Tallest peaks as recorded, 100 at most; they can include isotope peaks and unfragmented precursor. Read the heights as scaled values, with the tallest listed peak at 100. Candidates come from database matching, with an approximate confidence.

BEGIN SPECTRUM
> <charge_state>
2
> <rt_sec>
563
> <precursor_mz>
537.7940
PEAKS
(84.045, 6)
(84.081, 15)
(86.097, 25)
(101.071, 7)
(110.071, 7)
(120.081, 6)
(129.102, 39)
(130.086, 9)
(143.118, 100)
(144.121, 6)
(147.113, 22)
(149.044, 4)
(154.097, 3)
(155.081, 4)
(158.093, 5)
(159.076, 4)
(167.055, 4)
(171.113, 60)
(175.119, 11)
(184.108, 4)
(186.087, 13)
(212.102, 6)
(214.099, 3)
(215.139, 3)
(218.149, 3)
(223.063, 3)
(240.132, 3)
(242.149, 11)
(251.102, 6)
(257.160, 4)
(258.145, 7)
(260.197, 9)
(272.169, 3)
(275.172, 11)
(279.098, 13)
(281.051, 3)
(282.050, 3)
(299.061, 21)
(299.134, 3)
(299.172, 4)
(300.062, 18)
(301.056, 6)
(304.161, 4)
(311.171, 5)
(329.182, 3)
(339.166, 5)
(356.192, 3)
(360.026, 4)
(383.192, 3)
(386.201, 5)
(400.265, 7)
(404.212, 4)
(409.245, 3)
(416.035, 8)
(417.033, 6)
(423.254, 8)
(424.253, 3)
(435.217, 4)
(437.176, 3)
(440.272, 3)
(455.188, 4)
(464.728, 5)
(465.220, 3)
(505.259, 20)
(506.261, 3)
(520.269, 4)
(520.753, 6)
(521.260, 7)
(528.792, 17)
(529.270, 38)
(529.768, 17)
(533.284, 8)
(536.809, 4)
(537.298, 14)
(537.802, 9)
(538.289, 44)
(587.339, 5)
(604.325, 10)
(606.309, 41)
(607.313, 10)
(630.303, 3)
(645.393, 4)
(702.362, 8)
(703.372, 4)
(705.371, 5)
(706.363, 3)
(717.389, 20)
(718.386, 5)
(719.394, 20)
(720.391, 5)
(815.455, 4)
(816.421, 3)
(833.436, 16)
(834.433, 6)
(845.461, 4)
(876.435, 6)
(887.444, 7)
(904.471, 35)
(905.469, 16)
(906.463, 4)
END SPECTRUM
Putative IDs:
  AVANLTTEQK [firm, 99%]
Mods: none | Elemental formula: C45H79N13O17 | Error: +1.6 ppm | Matched intensity: 61% | Stretches of unproven order: A1-V2
Fragment annotation: 147.113 y1+, 275.172 y2+, 404.212 y3+, 505.259 y4+, 606.309 y5+, 719.394 y6+, 833.436 y7+, 904.471 y8+, 171.113 b2+, 242.149 b3+, 356.192 b4+, 129.102 y1-H2O+, 130.086 y1-NH3+, 257.160 y2-H2O+, 258.145 y2-NH3+, 386.201 y3-H2O+, 702.362 y6-NH3+, 887.444 y8-NH3+, 339.166 b4-NH3+, 143.118 a2+, 528.792 parent-H2O++, 529.270 parent-NH3++, 158.093 int(AN-CO), 186.087 int(AN), 215.139 int(LT), 299.172 int(ANL), 311.171 int(NLT-H2O), 329.182 int(NLT), 84.045 imm(E-H2O), 84.081 imm(K-NH3), 86.097 imm(L/I), 101.071 imm(Q), 144.121 a2+ M+1, 506.261 y4+ M+1, 529.768 parent-NH3++ M+1, 607.313 y5+ M+1, 720.391 y6+ M+1, 834.433 y7+ M+1, 905.469 y8+ M+1

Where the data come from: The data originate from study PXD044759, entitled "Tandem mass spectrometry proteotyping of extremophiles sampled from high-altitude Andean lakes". Digestion of the proteins employed trypsin. The experiment used Q Exactive HF as its mass spectrometer.